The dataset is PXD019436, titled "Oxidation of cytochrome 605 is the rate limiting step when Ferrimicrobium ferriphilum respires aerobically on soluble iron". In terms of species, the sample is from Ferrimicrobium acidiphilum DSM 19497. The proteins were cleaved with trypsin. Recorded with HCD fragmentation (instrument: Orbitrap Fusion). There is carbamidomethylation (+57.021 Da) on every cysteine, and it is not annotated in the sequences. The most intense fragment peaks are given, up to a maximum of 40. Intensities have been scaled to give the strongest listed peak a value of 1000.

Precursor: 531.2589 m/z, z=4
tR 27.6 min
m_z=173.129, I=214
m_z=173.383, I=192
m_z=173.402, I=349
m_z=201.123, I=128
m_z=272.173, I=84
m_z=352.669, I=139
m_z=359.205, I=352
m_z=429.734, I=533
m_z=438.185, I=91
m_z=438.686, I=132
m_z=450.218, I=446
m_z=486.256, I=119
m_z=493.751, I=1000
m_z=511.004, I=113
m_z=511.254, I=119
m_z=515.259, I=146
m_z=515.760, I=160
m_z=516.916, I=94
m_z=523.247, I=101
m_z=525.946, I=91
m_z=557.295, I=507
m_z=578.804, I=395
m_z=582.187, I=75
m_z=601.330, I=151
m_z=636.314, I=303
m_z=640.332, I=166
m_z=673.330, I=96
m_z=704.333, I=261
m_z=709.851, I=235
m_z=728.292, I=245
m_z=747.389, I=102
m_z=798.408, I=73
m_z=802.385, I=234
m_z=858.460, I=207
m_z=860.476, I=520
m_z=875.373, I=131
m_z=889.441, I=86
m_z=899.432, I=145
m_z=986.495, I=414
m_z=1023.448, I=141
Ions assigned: [(493.751, "y9²⁺"), (557.295, "b5"), (986.495, "y9"), (578.804, "y11²⁺"), (359.205, "y3"), (636.314, "y12²⁺"), (704.333, "b6"), (709.851, "y13²⁺"), (640.332, "b6-CH4SO"), (515.259, "p-CH4SO⁴⁺"), (1023.448, "b9"), (352.669, "b6²⁺"), (486.256, "b4"), (889.441, "y8")]
Peptide call: KDEIAM(ox)FDGIPSAEKDPSR 0.99
Monoisotopic mass: 2121.0048 Da
Mass error: +0.8 ppm
Intensity explained: 47%
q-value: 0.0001
Protein: Crotonyl-CoA reductase (ccr, A0A0D8FTF6)
Location: 34-52
Observed mass: 2121.006 Da